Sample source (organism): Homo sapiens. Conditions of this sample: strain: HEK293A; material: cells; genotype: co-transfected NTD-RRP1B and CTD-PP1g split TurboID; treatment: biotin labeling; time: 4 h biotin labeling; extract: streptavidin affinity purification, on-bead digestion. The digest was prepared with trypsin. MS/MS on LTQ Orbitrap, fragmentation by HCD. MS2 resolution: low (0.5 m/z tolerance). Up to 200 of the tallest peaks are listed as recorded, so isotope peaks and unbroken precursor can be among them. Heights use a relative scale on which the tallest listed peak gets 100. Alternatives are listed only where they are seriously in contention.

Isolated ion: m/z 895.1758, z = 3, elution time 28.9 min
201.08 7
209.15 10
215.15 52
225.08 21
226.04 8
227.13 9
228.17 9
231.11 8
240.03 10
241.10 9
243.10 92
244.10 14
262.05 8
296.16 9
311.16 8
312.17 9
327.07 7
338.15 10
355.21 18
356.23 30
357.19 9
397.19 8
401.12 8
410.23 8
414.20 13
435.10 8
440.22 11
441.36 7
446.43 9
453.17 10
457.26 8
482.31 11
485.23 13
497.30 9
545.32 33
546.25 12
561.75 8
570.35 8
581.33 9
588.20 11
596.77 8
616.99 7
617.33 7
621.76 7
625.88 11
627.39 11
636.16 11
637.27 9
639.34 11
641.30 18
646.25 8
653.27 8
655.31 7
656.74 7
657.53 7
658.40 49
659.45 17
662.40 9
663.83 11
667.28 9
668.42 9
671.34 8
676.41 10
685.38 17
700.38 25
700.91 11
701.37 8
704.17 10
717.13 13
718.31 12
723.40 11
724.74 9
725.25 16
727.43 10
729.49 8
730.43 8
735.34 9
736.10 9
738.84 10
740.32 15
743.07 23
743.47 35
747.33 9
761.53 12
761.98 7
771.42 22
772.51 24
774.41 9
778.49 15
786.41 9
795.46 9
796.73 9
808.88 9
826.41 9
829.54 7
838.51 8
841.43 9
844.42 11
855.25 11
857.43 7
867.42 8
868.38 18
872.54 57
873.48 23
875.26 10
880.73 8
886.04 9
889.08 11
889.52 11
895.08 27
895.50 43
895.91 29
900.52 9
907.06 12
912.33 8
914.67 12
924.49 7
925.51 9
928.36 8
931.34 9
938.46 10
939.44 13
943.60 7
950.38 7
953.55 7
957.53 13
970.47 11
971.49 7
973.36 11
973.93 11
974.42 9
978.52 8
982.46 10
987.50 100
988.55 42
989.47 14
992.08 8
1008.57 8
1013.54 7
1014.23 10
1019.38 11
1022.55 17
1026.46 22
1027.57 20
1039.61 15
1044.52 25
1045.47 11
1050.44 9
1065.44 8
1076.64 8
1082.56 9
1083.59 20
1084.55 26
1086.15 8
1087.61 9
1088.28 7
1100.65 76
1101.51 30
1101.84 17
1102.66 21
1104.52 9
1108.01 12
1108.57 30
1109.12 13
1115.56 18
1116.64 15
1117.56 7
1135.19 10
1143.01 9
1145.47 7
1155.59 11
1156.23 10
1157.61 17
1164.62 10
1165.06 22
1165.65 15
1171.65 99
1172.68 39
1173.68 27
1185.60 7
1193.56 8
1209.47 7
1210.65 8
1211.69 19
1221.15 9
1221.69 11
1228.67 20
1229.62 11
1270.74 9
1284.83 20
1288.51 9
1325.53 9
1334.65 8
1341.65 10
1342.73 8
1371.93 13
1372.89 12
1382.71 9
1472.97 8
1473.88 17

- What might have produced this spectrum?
  1. ELIIGDRQTGKTSIAIDTIINQKR, 0.99

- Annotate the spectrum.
  545.32 → y4
658.40 → y5 +I
771.42 → y6 +I
872.54 → y7 +T
987.50 → y8 +D
1100.65 → y9 +I
1171.65 → y10 +A
1284.83 → y11 +I
1472.97 → y13 +TS
829.54 → y15^2+ +GK
1164.62 → y21^2+
243.10 → b2 +EL
356.23 → b3 +I
925.51 → b8
1026.46 → b9 +T
1083.59 → b10 +G
1211.69 → b11 +K
700.38 → b13^2+ +TS
414.20 → y3-NH3
225.08 → b2-H2O
1008.57 → b9-H2O
215.15 → a2
357.19 → b3 M+1
546.25 → y4 M+1
659.45 → y5 M+1
873.48 → y7 M+1
988.55 → y8 M+1
1101.51 → y9 M+1
1172.68 → y10 M+1

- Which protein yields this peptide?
  ATP synthase F(1) complex subunit alpha, mitochondrial (ATP5F1A, P25705), residues 208 to 231.